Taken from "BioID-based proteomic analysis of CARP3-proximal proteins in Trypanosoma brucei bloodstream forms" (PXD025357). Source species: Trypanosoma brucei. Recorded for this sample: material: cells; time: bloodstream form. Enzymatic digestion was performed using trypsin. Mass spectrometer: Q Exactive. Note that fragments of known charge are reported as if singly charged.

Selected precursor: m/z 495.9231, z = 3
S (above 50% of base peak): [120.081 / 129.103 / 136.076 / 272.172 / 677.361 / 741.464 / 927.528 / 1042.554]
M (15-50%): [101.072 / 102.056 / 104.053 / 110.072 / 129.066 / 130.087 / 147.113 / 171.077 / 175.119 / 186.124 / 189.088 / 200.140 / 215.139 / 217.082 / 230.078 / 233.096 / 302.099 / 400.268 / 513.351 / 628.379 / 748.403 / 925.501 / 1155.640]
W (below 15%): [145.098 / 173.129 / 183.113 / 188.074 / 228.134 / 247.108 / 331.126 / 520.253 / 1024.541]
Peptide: TDNLDGELDLKPR
Estimated probability: 99%
Mods: none
Calculated monoisotopic mass: 1484.7471 Da
Source protein: Phospholipid-transporting ATPase (Tb06.2N9.170, Q584Z5)
Position in protein: 151-163
Protein's organism: Trypanosoma brucei
Neutral mass: 1484.747 Da
Labelled peaks: immonium E (102.056), y1 (175.119), a2 (189.088), int NL-CO (200.140), b2 (217.082), int NL (228.134), int DN (230.078), y2 (272.172), int DGE (302.099), b3 (331.126), y3 (400.268), y4 (513.351), y5 (628.379), y6 (741.464), y8 (927.528), y9-H2O (1024.541), y9 (1042.554), y10 (1155.640)